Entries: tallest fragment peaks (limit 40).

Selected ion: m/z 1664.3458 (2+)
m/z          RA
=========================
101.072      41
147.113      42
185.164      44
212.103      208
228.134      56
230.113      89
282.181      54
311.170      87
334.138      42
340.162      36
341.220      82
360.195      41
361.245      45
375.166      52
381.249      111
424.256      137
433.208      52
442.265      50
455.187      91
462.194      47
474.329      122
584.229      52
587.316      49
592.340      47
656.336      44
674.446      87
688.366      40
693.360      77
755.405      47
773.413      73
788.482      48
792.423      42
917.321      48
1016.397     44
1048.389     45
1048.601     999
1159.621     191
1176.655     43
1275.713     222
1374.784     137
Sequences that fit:
1) LVQTYSVFPNQDEMSDVVVQPYNSLLTLK - 0.90
Formula: C150H235N35O48S | Monoisotopic mass: 3326.6744 Da | Matched intensity: 80% | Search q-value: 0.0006 | From protein: Tubulin gamma-1 chain (TUBG1, P23258) | Position in protein: 165-193 | Organism: Homo sapiens | Measured neutral mass: 3326.677 Da | Order not shown by the fragments: L1-Q3, Y5-V17, P21-Y22, S24-L25, T27-L28
Marked peaks:
101.072 → Q immonium
147.113 → y(1)
185.164 → a(2)
212.103 → internal PN
228.134 → internal VQ
230.113 → internal QT
340.162 → internal PNQ
341.220 → b(3)
361.245 → y(3)
375.166 → internal PYN
424.256 → b(4)-H2O
442.265 → b(4)
455.187 → internal PNQD
462.194 → internal PYNS
474.329 → y(4)
584.229 → internal PNQDE
587.316 → b(5)-H2O
674.446 → y(6)
688.366 → internal PYNSLL
773.413 → b(7)-H2O
788.482 → y(7)
1048.601 → y(9)
1159.621 → y(10)-NH3
1176.655 → y(10)
1275.713 → y(11)
1374.784 → y(12)

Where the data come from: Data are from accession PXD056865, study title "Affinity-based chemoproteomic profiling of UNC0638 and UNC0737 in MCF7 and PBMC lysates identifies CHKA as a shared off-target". The sample comes from Homo sapiens. Affinity-based chemoproteomics was used to find protein targets of the G9a/GLP inhibitor UNC0638 and its inactive control UNC0737. A biotinylated UNC0638 analogue on streptavidin beads enriched binders from MCF7 or PBMC lysates pre-incubated with DMSO, UNC0638 or UNC0737 as competitors. Digestion was done with trypsin. Data were collected on Q Exactive. These are deconvoluted peaks, so an ion of higher charge, the precursor included, can appear at its 1+ m/z.